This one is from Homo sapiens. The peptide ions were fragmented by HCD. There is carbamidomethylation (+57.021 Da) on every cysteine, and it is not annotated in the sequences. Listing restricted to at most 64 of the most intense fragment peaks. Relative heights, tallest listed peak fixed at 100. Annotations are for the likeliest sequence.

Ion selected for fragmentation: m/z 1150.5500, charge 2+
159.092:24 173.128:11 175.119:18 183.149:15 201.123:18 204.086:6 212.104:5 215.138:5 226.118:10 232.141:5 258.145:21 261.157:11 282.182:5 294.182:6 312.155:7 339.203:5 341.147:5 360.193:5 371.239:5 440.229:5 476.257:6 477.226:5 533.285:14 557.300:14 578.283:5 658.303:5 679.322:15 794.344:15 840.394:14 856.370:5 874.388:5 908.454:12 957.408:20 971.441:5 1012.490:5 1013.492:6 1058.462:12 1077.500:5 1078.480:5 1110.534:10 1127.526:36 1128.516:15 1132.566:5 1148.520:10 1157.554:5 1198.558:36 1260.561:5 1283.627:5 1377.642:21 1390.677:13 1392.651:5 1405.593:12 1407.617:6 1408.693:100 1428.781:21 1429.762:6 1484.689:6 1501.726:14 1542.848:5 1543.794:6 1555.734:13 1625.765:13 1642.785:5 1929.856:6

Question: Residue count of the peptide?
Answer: It has 22 residues.

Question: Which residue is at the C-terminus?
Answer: Lysine, K.

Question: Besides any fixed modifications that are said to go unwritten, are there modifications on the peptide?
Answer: No reportable modification.

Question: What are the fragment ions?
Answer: 1408.69 [y13], 1198.56 [y11], 1127.53 [y10], 258.15 [b3], 957.41 [y8], 201.12 [b2], 794.34 [y7], 679.32 [y6], 1625.77 [y15-NH3], 1555.73 [y14], 1390.68 [y13-H2O], 261.16 [y2], 173.13 [a2], 1929.86 [y18], 874.39 [b9-H2O], 578.28 [y5], 1642.79 [y15], 282.18 [int. PIA], 477.23 [y4], 339.20 [int. PIAG], 971.44 [b10-H2O], 658.30 [b7]

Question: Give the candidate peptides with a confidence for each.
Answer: SLGLGDDSFPIAGIYDTTTDNK (0.99)

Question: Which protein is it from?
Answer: Envoplakin (EVPL, Q92817), residues 1817 to 1838.